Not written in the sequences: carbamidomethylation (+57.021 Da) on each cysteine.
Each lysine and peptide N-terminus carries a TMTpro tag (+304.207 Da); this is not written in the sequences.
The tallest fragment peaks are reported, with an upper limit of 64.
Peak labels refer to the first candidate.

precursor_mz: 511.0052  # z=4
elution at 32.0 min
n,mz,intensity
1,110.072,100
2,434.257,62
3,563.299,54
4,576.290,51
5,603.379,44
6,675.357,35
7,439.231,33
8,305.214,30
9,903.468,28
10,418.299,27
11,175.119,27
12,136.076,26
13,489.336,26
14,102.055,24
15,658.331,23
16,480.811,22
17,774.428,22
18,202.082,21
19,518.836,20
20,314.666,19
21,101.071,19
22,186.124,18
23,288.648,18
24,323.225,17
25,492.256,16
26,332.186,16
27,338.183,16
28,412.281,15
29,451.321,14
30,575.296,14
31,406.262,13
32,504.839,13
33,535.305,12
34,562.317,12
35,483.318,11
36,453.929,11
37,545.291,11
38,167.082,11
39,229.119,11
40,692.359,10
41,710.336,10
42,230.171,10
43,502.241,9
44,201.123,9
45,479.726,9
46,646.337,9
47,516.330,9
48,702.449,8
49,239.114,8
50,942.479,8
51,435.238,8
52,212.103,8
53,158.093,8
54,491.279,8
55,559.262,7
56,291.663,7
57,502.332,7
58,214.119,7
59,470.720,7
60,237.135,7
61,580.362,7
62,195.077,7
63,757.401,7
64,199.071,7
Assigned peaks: 101.071: imm. Q, 102.055: imm. E, 110.072: imm. H, 136.076: imm. Y, 158.093: y1-NH3, 175.119: y1, 186.124: internal NV-CO, 201.123: internal VE-CO, 202.082: internal SN, 214.119: internal NV, 229.119: internal VE, 237.135: internal VH, 239.114: internal HT, 288.648: y4^2, 305.214: whole tag, 338.183: y2, 406.262: a1, 434.257: b1, 439.231: y3, 535.305: a2, 545.291: b2-H2O, 559.262: y4-NH3, 563.299: b2, 576.290: y4, 646.337: b3-CH4SO, 658.331: y5-NH3, 675.357: y5, 710.336: b3, 757.401: y6-NH3, 774.428: y6, 903.468: y7
Best hit: EEM[Oxidation]QSNVEVVHTYR (0.99)
Calculated mass: 2039.9907 Da
Error: +0.5 ppm
Intensity explained: 62%
Bond coverage: 10 of 13
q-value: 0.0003
Protein: Protein NDRG1 (NDRG1, Q92597)
Organism: Homo sapiens

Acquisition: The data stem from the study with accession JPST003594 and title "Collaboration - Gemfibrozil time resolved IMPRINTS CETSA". The material is from Homo sapiens. Sample details: strain: PC3; fraction: 18. Enzyme: trypsin. Which instrument and fragmentation? Q Exactive and HCD.